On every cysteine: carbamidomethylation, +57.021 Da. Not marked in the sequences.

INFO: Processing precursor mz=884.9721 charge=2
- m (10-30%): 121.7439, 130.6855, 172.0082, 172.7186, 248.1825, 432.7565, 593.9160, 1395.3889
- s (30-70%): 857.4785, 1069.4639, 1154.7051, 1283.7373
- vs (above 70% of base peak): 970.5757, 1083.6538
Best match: IDQEEALLQELAQLR
Certainty: 90%
Other candidates: none found
Modified residues: none
Precursor error: -4.0 ppm
Intensity explained: 58%
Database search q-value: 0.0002
Protein match: Eukaryotic translation initiation factor 2A (LOC113492764, A0A7E5VD70)
Measured neutral mass: 1767.930 Da
Order taken from the database: I1-E4, Q9-R15
Assigned peaks: 857.48 -> y7, 970.58 -> y8, 1083.65 -> y9, 1154.71 -> y10, 1283.74 -> y11

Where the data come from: Species listed for the study: Spodoptera frugiperda and Trichoplusia ni. Conditions of this sample: strain: High Five; material: cells; extract: tryptic peptides, high pH reversed-phase prefractionated; method: MaxQuant Andromeda peak list, HCD FTMS. Digestion: trypsin. Peaks come from MaxQuant's processed lists, in which most multiply charged fragments are given as 1+.